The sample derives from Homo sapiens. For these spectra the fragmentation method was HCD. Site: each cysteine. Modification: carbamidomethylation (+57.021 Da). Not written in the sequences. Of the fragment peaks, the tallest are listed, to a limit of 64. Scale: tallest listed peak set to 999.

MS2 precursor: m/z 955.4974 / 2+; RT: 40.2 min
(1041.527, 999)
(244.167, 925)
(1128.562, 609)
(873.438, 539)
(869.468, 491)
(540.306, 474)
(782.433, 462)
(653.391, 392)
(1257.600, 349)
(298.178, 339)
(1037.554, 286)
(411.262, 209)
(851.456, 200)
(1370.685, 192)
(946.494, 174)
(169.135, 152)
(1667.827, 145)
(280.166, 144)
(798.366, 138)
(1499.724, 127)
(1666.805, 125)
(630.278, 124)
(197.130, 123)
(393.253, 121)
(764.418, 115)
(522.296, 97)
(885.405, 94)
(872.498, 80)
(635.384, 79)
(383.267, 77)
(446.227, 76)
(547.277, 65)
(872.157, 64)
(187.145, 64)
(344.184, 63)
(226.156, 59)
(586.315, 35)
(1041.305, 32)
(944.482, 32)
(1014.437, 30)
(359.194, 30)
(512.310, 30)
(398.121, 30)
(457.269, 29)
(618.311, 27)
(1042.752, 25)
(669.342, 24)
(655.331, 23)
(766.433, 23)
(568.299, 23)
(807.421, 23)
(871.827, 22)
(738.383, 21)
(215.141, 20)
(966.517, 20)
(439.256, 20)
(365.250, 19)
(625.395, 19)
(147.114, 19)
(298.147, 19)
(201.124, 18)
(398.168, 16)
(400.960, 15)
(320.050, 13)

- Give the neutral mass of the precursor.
  The m/z less the proton mass (1.00728), all multiplied by 2, is 1908.980 Da.

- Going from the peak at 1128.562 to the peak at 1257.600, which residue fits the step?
  The separation is 129.038, consistent with glutamate (E) at residue mass 129.043.

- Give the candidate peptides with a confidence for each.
  PVTIELESPAPGTATSDPK - confident, 99%

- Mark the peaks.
  * 147.114 = y1
* 244.167 = y2
* 359.194 = y3
* 446.227 = y4
* 547.277 = y5
* 618.311 = y6
* 873.438 = y9
* 944.482 = y10
* 1041.527 = y11
* 1128.562 = y12
* 1257.600 = y13
* 1370.685 = y14
* 1499.724 = y15
* 197.130 = b2
* 298.178 = b3
* 411.262 = b4
* 540.306 = b5
* 653.391 = b6
* 782.433 = b7
* 869.468 = b8
* 966.517 = b9
* 1037.554 = b10
* 1666.805 = b17
* 226.156 = y2-H2O
* 280.166 = b3-H2O
* 393.253 = b4-H2O
* 522.296 = b5-H2O
* 635.384 = b6-H2O
* 764.418 = b7-H2O
* 851.456 = b8-H2O
* 169.135 = a2
* 383.267 = a4
* 512.310 = a5
* 625.395 = a6
* 946.494 = precursor-H2O++
* 187.145 = int. TI-CO
* 201.124 = int. VT
* 215.141 = int. TI
* 344.184 = int. TIE
* 457.269 = int. TIEL

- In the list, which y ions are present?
  y1, y2, y3, y4, y5, y6, y9, y10, y11, y12, y13, y14 and y15.